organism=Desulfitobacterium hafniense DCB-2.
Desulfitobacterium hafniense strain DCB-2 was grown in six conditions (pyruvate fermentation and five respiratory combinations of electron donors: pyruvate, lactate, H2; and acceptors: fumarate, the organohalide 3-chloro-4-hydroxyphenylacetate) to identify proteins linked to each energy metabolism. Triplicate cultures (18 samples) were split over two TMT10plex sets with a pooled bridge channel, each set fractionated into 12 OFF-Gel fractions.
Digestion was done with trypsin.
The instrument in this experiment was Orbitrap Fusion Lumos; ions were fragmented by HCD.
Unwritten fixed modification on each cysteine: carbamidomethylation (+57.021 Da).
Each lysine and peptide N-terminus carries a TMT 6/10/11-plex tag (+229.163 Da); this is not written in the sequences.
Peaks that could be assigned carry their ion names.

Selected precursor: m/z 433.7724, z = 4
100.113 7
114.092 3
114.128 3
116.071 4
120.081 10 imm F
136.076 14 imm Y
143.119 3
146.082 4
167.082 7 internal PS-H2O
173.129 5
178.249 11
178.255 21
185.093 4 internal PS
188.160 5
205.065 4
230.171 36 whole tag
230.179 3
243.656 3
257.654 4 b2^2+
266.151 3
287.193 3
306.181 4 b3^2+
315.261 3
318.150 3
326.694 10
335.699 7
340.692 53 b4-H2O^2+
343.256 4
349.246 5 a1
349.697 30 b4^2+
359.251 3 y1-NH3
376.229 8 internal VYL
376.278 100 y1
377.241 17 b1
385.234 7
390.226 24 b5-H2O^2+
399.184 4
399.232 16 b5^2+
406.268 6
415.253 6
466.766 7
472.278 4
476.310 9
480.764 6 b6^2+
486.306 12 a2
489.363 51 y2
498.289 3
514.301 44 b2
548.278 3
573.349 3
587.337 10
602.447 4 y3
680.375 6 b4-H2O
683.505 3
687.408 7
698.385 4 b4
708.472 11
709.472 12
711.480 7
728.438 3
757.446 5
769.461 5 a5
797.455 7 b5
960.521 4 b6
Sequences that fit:
1. FHPSVYLGIIK - 99%
Modifications: only the fixed ones | Precursor error: +6.7 ppm | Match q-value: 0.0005 | Protein: Glutamate dehydrogenase (Dhaf_4852, B8G0B1) | Organism: Desulfitobacterium hafniense | Observed mass: 1731.060 Da | Stretches of unproven order: L7-G8